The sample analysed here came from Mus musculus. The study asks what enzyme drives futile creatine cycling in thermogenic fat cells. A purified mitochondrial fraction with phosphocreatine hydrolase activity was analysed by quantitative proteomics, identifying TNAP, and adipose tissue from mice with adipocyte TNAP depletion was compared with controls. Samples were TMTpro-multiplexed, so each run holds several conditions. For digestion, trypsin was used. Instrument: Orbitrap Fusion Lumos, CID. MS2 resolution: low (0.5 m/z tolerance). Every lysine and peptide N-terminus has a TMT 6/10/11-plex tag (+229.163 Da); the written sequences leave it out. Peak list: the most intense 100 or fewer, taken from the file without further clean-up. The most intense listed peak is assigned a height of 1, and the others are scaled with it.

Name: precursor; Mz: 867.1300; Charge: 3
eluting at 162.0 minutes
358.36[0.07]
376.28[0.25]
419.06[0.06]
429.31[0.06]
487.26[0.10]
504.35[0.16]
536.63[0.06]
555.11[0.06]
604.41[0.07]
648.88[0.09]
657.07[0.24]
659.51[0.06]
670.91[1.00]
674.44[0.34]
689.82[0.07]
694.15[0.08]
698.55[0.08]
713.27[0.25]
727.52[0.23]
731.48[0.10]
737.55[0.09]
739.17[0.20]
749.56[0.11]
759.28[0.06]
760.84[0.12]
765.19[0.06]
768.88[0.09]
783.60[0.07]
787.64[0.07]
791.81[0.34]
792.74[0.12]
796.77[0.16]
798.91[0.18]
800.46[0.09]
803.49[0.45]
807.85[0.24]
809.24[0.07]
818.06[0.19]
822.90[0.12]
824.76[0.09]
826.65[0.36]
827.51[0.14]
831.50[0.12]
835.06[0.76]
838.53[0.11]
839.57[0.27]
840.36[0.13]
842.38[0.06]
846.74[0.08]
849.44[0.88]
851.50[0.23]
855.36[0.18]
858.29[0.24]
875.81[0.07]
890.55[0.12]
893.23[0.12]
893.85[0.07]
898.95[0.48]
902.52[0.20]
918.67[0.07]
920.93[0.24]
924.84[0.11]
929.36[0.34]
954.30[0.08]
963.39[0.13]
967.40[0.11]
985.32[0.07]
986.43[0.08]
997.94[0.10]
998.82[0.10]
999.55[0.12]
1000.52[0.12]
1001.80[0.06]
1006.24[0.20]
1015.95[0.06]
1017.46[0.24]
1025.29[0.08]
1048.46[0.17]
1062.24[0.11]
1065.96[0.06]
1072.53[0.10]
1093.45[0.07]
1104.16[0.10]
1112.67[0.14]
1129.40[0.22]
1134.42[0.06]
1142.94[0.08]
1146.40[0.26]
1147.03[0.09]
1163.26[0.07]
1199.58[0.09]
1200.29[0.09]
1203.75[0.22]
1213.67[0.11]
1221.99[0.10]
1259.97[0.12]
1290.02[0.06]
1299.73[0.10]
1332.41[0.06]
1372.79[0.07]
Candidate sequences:
1. AIALANSDSMHIEDVEAVQK - secure, 99%
Modifications: only the fixed ones
Precursor error: -1.8 ppm
Cleavages seen: 12 of 19
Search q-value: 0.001
Organism: Mus musculus
Order taken from the database: A1-I2, A3-D8, A17-V18
Peaks accounted for:
358.36	y1-H2O
376.28	y1
487.26	y2-NH3
504.35	y2
670.91	b11 2+
674.44	y4
727.52	b12 2+
791.81	b13 2+
803.49	y5
807.85	y12 2+
849.44	b14 2+
898.95	b15 2+
902.52	y6
963.39	b16 2+
1000.52	y7-NH3
1017.46	y7
1048.46	b18 2+
1072.53	b9
1093.45	y18 2+
1112.67	b19 2+
1203.75	b10